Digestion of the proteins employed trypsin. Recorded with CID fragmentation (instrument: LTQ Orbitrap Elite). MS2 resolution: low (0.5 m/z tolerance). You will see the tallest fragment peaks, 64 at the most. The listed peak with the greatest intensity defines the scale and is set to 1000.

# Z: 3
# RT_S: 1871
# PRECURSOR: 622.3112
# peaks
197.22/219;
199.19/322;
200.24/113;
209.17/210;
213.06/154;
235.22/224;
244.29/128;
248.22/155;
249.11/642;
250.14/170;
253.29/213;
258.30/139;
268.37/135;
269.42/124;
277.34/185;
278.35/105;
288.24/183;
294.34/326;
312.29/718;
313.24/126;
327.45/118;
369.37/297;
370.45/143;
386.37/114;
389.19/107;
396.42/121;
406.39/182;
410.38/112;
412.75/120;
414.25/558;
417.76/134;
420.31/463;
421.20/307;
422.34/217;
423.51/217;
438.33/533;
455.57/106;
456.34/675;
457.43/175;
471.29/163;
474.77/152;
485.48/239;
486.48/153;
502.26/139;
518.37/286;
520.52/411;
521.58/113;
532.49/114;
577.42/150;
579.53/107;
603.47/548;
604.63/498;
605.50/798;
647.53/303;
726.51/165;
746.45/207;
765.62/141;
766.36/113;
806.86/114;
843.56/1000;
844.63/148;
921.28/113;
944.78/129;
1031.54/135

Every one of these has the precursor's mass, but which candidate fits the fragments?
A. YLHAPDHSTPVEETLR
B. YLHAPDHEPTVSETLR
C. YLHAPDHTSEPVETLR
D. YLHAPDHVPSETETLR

A: YLHAPDHSTPVEETLR. Matched fragment ions of the b and y series: 15 for A, 10 for B, 11 for C and 9 for D.

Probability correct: 0.99
Interpreted peaks:
249.11,a2
277.34,b2
288.24,y2
386.37,a3
389.19,y3
414.25,b3
417.76,b7^2
518.37,y4
647.53,y5
726.51,y13^2
746.45,y6
843.56,y7
844.63,y7 13C
1031.54,y9